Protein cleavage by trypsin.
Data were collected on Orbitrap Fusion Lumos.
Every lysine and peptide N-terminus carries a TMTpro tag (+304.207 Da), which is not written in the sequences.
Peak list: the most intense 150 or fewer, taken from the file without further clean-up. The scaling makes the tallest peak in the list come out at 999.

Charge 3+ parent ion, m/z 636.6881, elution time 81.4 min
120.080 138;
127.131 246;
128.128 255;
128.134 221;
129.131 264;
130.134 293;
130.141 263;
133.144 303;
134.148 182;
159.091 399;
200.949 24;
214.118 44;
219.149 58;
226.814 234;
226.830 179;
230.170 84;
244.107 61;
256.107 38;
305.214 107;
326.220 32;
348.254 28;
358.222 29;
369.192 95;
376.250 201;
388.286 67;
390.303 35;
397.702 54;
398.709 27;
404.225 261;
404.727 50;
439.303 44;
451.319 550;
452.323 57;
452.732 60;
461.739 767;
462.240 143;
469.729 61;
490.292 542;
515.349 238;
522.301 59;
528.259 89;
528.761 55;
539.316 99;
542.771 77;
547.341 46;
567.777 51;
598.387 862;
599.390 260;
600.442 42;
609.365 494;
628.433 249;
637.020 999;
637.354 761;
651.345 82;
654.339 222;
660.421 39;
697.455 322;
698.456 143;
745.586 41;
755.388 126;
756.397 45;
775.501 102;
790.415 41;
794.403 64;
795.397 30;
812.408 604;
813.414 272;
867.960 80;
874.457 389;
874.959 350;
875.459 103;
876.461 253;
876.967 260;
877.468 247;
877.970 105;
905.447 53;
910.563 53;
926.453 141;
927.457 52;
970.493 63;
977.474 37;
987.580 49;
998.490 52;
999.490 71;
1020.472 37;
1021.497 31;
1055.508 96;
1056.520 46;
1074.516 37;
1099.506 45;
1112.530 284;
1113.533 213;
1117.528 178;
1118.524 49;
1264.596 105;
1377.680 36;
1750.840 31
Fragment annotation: 451.32 [y(1) +K]; 598.39 [y(2) +F]; 697.46 [y(3) +V]; 910.56 [y(6) +GGV]; 376.25 [b(1) +A]; 539.32 [b(2) +Y]; 654.34 [b(3) +D]; 755.39 [b(4) +T]; 812.41 [b(5) +G]; 998.49 [b(6) +W]; 1055.51 [b(7) +G]; 1112.53 [b(8) +G]; 794.40 [b(5)-H2O]; 348.25 [a(1)]; 970.49 [a(6)]; 214.12 [int. GGV]; 120.08 [Imm-F]; 159.09 [Imm-W]; 305.21 [intact tag]; 127.13 [reporter]; 128.13 [reporter]; 128.13 [reporter]; 129.13 [reporter]; 130.13 [reporter]; 130.14 [reporter]; 133.14 [reporter]; 134.15 [reporter]; 452.32 [y(1) isotope]; 599.39 [y(2) isotope]; 698.46 [y(3) isotope]; 756.40 [b(4) isotope]; 813.41 [b(5) isotope]; 1056.52 [b(7) isotope]; 1113.53 [b(8) isotope]
Peptide matches:
1) AYDTGWGGVVFK [99%]
Mods: only the fixed ones | Molecular formula: C78[13C]14H136N16[15N]4O23 | Monoisotopic mass: 1907.0438 Da | Intensity explained: 45% | Cleavages seen: 11 of 11 | Observed mass: 1907.042 Da | Order taken from the database: none